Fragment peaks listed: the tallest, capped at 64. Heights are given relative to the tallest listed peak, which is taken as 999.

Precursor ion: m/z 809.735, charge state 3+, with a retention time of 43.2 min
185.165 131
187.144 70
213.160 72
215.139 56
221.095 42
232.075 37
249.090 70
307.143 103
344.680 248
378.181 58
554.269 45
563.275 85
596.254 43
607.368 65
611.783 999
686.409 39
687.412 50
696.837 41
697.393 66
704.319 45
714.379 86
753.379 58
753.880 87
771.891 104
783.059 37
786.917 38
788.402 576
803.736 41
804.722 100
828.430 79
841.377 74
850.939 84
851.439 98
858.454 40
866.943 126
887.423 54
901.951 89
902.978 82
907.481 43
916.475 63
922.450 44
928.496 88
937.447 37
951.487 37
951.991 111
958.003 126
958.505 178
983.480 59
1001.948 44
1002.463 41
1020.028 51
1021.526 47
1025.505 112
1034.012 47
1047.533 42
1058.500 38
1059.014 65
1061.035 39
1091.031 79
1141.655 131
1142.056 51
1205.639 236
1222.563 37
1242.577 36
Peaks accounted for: 307.143 y2, 378.181 y3, 596.254 y5, 922.450 y8, 1205.639 y11, 344.680 b5^2+, 554.269 b10^2+, 1222.563 b11, 611.783 b11^2+, 696.837 b13^2+, 753.379 b14^2+, 866.943 b16^2+, 916.475 b17^2+, 951.991 b18^2+, 1025.505 b19^2+, 1061.035 b20^2+, 858.454 y8-CH4SO, 788.402 prec-CH4SO^3+, 803.736 prec-H2O^3+, 232.075 internal-AC(+57.02), 753.880 b14^2+ 13C
Top candidate: RRYPDASGGFN(+0.98)GLILNVAM(+15.99)AC(+57.02)K
Probability correct: 90%
Modifications: deamidation on N11, oxidation on M19 and carbamidomethylation on C21; Calculated monoisotopic mass: 2426.1835 Da; Matched intensity: 52%; Measured neutral mass: 2426.183 Da

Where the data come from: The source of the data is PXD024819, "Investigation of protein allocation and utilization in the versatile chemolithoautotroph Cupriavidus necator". Organism(s): Cupriavidus necator H16. Sample details: strain: H16 (DSM 428); genome: GCA_000009285.2; material: whole cells; setting: chemostat steady state; medium: minimal medium, ammonium limitation (fructose carbon source); dilution rate: 0.20 per hour. Enzyme used for proteolysis: trypsin. Instrument: Q Exactive HF, HCD.